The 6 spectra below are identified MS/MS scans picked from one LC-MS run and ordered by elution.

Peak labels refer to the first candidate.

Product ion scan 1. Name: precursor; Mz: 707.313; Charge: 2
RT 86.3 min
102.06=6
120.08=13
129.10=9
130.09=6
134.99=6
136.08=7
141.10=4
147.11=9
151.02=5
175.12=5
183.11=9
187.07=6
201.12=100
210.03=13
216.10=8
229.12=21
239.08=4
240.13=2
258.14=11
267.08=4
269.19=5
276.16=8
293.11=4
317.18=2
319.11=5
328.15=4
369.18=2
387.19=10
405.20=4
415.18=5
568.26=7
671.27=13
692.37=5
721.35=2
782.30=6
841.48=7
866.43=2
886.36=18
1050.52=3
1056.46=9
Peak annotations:
- y1 +K, 147.11
- y2 +E, 276.16
- y3 +E, 405.20
- y4 +Y, 568.26
- y5 +C, 671.27
- y7 +SQ, 886.36
- y9 +GL, 1056.46
- b2 +DL, 229.12
- b4 +EG, 415.18
- y1-H2O, 129.10
- y1-NH3, 130.09
- y2-H2O, 258.14
- y3-H2O, 387.19
- y6-NH3, 782.30
- a2, 201.12
- internal-EG, 187.07
- internal-SQ, 216.10
- internal-CY-CO, 239.08
- internal-CY, 267.08
- internal-YE, 293.11
- internal-SQC, 319.11
- Imm-E, 102.06
- Imm-Y, 136.08
Best match: DLEGLSQCYEEK (confidence 0.90)
Precursor neutral mass: 1412.611 Da

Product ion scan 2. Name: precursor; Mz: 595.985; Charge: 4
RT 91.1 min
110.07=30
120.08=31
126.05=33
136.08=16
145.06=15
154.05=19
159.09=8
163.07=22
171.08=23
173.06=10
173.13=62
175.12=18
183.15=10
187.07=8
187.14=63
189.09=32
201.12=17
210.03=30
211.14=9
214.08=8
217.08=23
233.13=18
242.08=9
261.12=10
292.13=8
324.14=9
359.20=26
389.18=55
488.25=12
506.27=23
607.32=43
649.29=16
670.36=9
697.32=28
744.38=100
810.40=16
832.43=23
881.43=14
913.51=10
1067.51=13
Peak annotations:
- y1 +R, 175.12
- y3 +PS, 359.20
- y4 +F, 506.27
- y5 +T, 607.32
- y6 +H, 744.38
- y7 +H, 881.43
- y8 +W, 1067.51
- b2 +SE, 217.08
- a2, 189.09
- Imm-H, 110.07
- Imm-F, 120.08
- Imm-W, 159.09
Best match: SEDGSDCGDADFDWHHTFPSR (confidence 0.90)
Precursor neutral mass: 2379.911 Da

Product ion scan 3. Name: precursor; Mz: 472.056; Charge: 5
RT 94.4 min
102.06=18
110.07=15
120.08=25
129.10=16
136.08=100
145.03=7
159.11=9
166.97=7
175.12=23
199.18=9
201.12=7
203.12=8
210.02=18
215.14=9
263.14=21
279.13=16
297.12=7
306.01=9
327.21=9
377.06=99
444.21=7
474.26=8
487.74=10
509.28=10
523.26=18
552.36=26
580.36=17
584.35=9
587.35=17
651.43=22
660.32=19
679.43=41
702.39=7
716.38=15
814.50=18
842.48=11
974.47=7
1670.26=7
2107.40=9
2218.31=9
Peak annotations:
- y1 +R, 175.12
- y4 +YGQ, 523.26
- y5 +H, 660.32
- y8 +SVQ, 974.47
- y8++, 487.74
- b3 +GLR, 327.21
- b6 +PGV, 580.36
- b7 +V, 679.43
- b8 +Y, 842.48
- a6, 552.36
- a7, 651.43
- Imm-E, 102.06
- Imm-H, 110.07
- Imm-Y, 136.08
Best match: GLRPGVVYEGQLISVQHYGQR (confidence 0.90)
Explained intensity: 47%; Backbone bonds with an ion: 8 of 20; Precursor neutral mass: 2355.244 Da

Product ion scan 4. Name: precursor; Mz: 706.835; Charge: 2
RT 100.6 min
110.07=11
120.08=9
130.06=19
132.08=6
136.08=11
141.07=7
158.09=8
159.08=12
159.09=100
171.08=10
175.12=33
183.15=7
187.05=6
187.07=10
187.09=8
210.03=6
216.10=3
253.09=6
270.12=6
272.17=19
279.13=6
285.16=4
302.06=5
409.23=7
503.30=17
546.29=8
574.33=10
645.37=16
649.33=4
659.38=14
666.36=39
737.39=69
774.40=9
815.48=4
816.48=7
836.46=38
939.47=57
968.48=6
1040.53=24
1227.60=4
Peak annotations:
- y1 +R, 175.12
- y4 +SQL, 503.30
- y5 +Y, 666.36
- y6 +A, 737.39
- y7 +V, 836.46
- y8 +C, 939.47
- y9 +T, 1040.53
- b2 +GE, 187.07
- y1-NH3, 158.09
- y5-NH3, 649.33
- a2, 159.08
- internal-SQ, 216.10
- Imm-Y, 136.08
- Imm-W, 159.09
Best match: GEWTCVAYSQLR (confidence 0.90)
Precursor neutral mass: 1411.655 Da

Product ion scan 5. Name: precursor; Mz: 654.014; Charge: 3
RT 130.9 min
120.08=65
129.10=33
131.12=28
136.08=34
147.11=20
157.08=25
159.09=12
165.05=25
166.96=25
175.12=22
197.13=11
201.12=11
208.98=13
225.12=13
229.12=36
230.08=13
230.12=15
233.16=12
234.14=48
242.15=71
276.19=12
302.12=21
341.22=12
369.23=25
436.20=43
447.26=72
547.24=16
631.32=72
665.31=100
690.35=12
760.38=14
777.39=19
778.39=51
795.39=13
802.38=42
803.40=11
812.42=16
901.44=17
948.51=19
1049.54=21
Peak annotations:
- y1 +K, 147.11
- y2 +S, 234.14
- y4 +SD, 436.20
- y6 +TQ, 665.31
- y7 +L, 778.39
- y9 +GL, 948.51
- y10 +T, 1049.54
- b2 +LQ, 242.15
- b3 +V, 341.22
- b7, 812.42
- y1-H2O, 129.10
- y5-NH3, 547.24
- y7-H2O, 760.38
- b2-NH3, 225.12
- b7-NH3, 795.39
- internal-VT, 201.12
- internal-VE, 229.12
- internal-DN, 230.08
- internal-TQ, 230.12
Best match: LQVELDNVTGLLTQSDSK (confidence 0.99)
Explained intensity: 50%; Backbone bonds with an ion: 10 of 17; Precursor neutral mass: 1959.020 Da

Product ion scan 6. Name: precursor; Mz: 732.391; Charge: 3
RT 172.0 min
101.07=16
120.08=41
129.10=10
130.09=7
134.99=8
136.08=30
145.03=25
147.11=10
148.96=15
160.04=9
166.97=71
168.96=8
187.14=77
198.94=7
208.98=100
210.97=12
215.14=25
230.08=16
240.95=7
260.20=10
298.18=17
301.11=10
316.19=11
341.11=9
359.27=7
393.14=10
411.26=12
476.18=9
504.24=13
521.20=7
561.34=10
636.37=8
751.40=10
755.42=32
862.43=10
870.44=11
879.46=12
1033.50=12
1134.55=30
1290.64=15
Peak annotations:
- y1 +K, 147.11
- y2 +L, 260.20
- y3 +V, 359.27
- y5 +NY, 636.37
- y6 +D, 751.40
- y7 +Q, 879.46
- b2 +TI, 215.14
- b3 +T, 316.19
- y1-H2O, 129.10
- y1-NH3, 130.09
- y7-NH3, 862.43
- b3-H2O, 298.18
- b4-H2O, 411.26
- a2, 187.14
- internal-NDA, 301.11
- internal-DNY, 393.14
- internal-QDNY, 521.20
- Imm-Q, 101.07
- Imm-F, 120.08
- Imm-Y, 136.08
Best match: TITIVNDAIDFIQDNYVLK (confidence 0.90)
Explained intensity: 45%; Backbone bonds with an ion: 8 of 18; Precursor neutral mass: 2194.151 Da
Likely interfering peptide: YSQGNVSAVGVTYDGHTALTR (3+), giving y5 561.34, y7 755.42, y8 870.44, y9 1033.50, y10 1134.55, y12 1290.64

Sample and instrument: Cleaved with trypsin. Analysis was carried out on Q Exactive HF.